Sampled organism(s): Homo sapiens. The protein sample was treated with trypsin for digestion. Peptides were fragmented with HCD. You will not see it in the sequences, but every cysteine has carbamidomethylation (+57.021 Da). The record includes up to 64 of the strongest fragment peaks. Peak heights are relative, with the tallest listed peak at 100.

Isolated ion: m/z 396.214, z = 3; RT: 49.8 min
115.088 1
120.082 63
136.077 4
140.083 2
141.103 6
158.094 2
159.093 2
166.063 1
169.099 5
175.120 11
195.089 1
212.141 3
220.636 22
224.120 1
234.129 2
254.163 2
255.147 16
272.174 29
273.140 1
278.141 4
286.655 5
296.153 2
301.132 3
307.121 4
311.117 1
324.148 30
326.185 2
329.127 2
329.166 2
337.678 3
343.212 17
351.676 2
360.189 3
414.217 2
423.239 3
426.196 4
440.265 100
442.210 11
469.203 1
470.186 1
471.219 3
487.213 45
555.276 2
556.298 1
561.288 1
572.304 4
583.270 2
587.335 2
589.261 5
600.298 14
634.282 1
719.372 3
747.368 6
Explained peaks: 175.120 [y1 +R], 272.174 [y2 +P], 343.212 [y3 +A], 440.265 [y4 +P], 220.636 [y4++], 587.335 [y5 +F], 324.148 [b2 +WH], 487.213 [b3 +Y], 600.298 [b4 +L], 747.368 [b5 +F], 158.094 [y1-NH3], 254.163 [y2-H2O], 255.147 [y2-NH3], 326.185 [y3-NH3], 423.239 [y4-NH3], 469.203 [b3-H2O], 296.153 [a2], 572.304 [a4], 719.372 [a5], 141.103 [int. PA-CO], 169.099 [int. PA], 301.132 [int. HY], 414.217 [int. HYL], 561.288 [int. HYLF], 120.082 [immonium F], 136.077 [immonium Y], 159.093 [immonium W]
Match: WHYLFPAPR, probability 99%
Chemical formula: C60H79N15O11 | Calculated monoisotopic mass: 1185.6083 Da | Explained intensity: 85% | Cleavages seen: 7 of 8 | Protein: Peptidase inhibitor R3HDML (R3HDML, Q9H3Y0) | Organism: Homo sapiens | Neutral mass: 1185.620 Da